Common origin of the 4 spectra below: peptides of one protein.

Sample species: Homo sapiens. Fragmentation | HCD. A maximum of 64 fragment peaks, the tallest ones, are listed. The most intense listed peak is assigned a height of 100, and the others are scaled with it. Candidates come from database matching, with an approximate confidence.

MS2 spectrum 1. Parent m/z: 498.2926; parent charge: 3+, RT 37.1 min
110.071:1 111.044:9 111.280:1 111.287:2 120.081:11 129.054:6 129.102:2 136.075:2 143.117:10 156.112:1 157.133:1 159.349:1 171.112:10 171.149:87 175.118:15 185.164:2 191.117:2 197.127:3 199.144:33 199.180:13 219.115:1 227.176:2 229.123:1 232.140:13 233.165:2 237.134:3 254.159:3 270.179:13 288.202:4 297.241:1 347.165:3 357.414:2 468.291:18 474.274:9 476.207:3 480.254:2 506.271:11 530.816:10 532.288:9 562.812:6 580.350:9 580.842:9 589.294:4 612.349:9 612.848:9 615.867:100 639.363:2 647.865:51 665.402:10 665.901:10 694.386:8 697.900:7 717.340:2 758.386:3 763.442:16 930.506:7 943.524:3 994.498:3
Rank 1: VVAVIPRPEPM[Oxidation]LR (confidence 99%)
Fragment annotation: 615.867 -> y11-CH4SO(2+); 171.149 -> a2; 647.865 -> y11(2+); 199.144 -> b2; 468.291 -> y4-CH4SO; 175.118 -> y1; 270.179 -> b3; 506.271 -> y8(2+); 143.117 -> int VA-CO; 171.112 -> int VA; 530.816 -> y9-CH4SO(2+); 612.848 -> y10(2+) M+1; 612.349 -> y10(2+); 580.350 -> y10-CH4SO(2+); 474.274 -> y8-CH4SO(2+); 532.288 -> y4; 694.386 -> y6-CH4SO; 562.812 -> y9(2+); 288.202 -> y2; 758.386 -> y6; 254.159 -> int PR; 480.254 -> int PRPE

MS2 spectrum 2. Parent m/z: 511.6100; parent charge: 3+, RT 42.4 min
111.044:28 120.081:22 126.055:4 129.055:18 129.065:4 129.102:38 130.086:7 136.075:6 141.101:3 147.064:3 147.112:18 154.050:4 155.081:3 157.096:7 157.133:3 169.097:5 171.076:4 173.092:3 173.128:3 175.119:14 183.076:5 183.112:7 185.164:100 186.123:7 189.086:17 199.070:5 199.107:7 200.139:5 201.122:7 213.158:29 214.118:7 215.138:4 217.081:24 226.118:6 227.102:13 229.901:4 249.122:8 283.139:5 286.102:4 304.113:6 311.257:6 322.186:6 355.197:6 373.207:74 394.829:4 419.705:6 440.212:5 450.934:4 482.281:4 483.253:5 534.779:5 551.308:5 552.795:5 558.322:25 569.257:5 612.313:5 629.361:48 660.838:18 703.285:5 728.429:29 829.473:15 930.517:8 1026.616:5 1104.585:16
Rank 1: VLSESSTTVAGKPEK (confidence 99%)
Fragment annotation: 185.164 -> a2; 373.207 -> y3; 629.361 -> y6; 129.102 -> y1-H2O; 213.158 -> b2; 728.429 -> y7; 558.322 -> y5; 217.081 -> int SE; 147.112 -> y1; 660.838 -> y13(2+); 189.086 -> int ST; 1104.585 -> y11; 829.473 -> y8; 227.102 -> int PE; 930.517 -> y9; 199.107 -> int PE-CO; 183.112 -> int LS-H2O; 201.122 -> int LS; 186.123 -> int GK; 130.086 -> y1-NH3; 355.197 -> y3-H2O; 304.113 -> int SES; 552.795 -> y11(2+); 199.070 -> int SE-H2O; 286.102 -> int SES-H2O; 171.076 -> int ST-H2O; 129.065 -> int AG; 173.128 -> int LS-CO

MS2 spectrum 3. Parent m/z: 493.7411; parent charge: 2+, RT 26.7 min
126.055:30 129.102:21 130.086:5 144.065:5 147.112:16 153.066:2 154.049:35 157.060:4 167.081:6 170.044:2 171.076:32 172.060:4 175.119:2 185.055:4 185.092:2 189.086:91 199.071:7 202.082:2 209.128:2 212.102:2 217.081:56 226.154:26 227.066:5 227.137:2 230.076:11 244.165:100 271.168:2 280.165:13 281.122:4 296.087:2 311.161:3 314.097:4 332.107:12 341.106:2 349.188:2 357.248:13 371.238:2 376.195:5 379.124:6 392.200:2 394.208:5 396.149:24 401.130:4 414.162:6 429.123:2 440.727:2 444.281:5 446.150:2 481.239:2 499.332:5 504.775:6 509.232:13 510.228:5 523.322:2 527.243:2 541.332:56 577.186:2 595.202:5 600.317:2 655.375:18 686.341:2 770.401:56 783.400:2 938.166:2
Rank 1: SEDNPSLPK (confidence 99%)
Fragment annotation: 244.165 -> y2; 189.086 -> a2; 217.081 -> b2; 541.332 -> y5; 770.401 -> y7; 226.154 -> y2-H2O; 129.102 -> y1-H2O; 655.375 -> y6; 147.112 -> y1; 357.248 -> y3; 332.107 -> b3; 230.076 -> int DN; 199.071 -> b2-H2O; 414.162 -> int DNPS; 167.081 -> int PS-H2O; 130.086 -> y1-NH3; 444.281 -> y4; 314.097 -> b3-H2O; 212.102 -> int NP; 185.092 -> int PS; 523.322 -> y5-H2O; 202.082 -> int DN-CO; 227.137 -> y2-NH3; 271.168 -> y5(2+); 446.150 -> b4; 429.123 -> b4-NH3

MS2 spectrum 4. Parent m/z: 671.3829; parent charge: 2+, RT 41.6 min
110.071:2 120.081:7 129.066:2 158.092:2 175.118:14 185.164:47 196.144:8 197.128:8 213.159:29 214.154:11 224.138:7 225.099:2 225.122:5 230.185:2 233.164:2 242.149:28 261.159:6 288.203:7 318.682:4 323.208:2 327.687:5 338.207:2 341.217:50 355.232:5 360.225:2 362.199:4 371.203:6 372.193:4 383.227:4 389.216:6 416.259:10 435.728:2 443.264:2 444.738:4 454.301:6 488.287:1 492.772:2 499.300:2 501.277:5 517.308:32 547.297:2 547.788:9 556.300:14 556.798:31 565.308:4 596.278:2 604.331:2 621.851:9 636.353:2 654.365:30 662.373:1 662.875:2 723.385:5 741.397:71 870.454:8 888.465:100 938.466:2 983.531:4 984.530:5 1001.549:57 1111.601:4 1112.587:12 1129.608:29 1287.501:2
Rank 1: VLQLFSHTQLR (confidence 99%)
Fragment annotation: 888.465 -> y7; 741.397 -> y6; 1001.549 -> y8; 341.217 -> b3; 185.164 -> a2; 517.308 -> y4; 556.798 -> y9-NH3(2+); 654.365 -> y5; 1129.608 -> y9; 213.159 -> b2; 242.149 -> int LQ; 556.300 -> y9-H2O(2+); 175.118 -> y1; 1112.587 -> y9-NH3; 214.154 -> int LQ-CO; 416.259 -> y3; 621.851 -> y10(2+); 870.454 -> y7-H2O; 120.081 -> imm F; 288.203 -> y2; 261.159 -> int LF; 389.216 -> int QLF; 454.301 -> b4; 371.203 -> y6(2+); 984.530 -> y8-NH3; 355.232 -> int LQL; 723.385 -> y6-H2O; 501.277 -> y8(2+); 327.687 -> y5(2+); 565.308 -> y9(2+); 983.531 -> y8-H2O; 318.682 -> y5-H2O(2+); 1111.601 -> y9-H2O; 444.738 -> y7(2+); 362.199 -> y6-H2O(2+); 233.164 -> int LF-CO; 499.300 -> y4-H2O; 158.092 -> y1-NH3; 636.353 -> y5-H2O; 225.099 -> int SH; 323.208 -> b3-H2O; 435.728 -> y7-H2O(2+); 662.875 -> precursor-NH3(2+); 110.071 -> imm H; 662.373 -> precursor-H2O(2+)

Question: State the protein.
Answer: Spindlin interactor and repressor of chromatin-binding protein (SPINDOC, Q9BUA3).

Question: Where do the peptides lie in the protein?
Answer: VVAVIPRPEPMLR (30-42), SEDNPSLPK (181-189), VLQLFSHTQLR (275-285), VLSESSTTVAGKPEK (363-377).

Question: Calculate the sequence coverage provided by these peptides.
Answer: Residues covered: 48; residues in the protein: 381; coverage: 13%.